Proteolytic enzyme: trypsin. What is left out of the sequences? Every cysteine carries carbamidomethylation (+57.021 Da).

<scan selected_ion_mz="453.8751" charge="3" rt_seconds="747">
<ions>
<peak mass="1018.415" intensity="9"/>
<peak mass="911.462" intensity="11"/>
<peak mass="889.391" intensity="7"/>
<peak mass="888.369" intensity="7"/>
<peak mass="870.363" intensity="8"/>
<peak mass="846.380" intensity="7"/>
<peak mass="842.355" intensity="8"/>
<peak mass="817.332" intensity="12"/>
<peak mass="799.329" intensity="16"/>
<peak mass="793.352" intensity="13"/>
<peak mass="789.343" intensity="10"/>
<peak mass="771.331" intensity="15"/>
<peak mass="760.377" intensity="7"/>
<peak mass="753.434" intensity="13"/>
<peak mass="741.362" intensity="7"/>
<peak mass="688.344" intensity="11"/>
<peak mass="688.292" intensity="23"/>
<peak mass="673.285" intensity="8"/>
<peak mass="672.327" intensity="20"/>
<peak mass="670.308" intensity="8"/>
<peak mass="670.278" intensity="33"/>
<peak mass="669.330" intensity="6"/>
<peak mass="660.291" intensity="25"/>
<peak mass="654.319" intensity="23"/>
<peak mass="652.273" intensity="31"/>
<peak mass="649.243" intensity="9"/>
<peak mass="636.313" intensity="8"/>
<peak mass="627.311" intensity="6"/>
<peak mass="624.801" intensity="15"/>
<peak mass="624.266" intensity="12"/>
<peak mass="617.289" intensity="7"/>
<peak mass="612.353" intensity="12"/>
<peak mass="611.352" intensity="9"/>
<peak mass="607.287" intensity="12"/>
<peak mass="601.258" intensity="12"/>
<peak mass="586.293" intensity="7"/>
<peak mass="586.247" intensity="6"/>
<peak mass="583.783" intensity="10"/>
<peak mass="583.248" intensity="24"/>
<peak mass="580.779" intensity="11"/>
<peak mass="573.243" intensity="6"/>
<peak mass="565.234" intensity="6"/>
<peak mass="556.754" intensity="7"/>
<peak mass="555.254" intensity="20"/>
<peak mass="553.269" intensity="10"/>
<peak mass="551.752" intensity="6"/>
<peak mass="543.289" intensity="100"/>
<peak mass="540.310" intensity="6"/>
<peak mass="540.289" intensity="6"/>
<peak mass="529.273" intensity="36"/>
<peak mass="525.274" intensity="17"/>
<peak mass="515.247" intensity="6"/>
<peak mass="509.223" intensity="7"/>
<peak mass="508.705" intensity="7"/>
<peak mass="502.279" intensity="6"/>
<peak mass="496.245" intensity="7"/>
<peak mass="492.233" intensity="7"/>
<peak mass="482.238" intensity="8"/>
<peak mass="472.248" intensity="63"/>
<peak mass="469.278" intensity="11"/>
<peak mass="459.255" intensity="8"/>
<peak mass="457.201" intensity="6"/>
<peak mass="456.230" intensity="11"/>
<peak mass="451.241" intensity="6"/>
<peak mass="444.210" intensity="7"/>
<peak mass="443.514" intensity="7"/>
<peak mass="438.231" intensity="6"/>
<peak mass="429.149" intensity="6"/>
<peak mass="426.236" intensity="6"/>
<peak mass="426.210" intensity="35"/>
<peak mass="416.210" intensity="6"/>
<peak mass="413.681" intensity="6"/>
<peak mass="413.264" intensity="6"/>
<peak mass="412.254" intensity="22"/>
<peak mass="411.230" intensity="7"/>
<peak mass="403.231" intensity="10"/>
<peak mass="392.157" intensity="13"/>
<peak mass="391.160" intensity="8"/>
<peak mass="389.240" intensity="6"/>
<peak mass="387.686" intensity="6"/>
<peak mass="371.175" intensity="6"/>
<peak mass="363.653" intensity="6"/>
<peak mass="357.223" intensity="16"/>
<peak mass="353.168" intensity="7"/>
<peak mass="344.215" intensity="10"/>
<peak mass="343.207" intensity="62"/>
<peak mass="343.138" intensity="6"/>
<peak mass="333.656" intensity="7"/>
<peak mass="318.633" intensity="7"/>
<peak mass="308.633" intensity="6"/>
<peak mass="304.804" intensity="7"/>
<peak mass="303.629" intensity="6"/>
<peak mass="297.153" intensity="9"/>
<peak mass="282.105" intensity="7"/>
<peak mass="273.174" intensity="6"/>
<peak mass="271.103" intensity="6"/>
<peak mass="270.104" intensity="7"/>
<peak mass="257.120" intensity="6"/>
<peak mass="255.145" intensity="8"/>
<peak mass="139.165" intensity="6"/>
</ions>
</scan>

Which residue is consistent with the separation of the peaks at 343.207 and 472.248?
Gap of 129.041 observed, consistent with residue mass 129.043 for glutamate (E).

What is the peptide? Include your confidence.
- EGREESEAEAPR (firm, 99%)

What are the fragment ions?
255.145,y2-NH3
343.207,y3
371.175,y7-H2O^2+
472.248,y4
509.223,y9^2+
525.274,y5-H2O
543.289,y5
583.248,b5-H2O
601.258,b5
607.287,y11-NH3^2+
654.319,y6-H2O
660.291,a6
670.278,b6-H2O
672.327,y6
688.292,b6
741.362,y7-H2O
799.329,b7-H2O
817.332,b7
870.363,b8-H2O
888.369,b8

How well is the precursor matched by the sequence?
The error is -2.0 ppm relative to the theoretical m/z of 453.8760.

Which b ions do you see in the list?
b5, b6, b7 and b8.

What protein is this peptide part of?
Nestin (NES, P48681), residues 1170 to 1181.

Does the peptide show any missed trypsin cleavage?
1 altogether: after R3.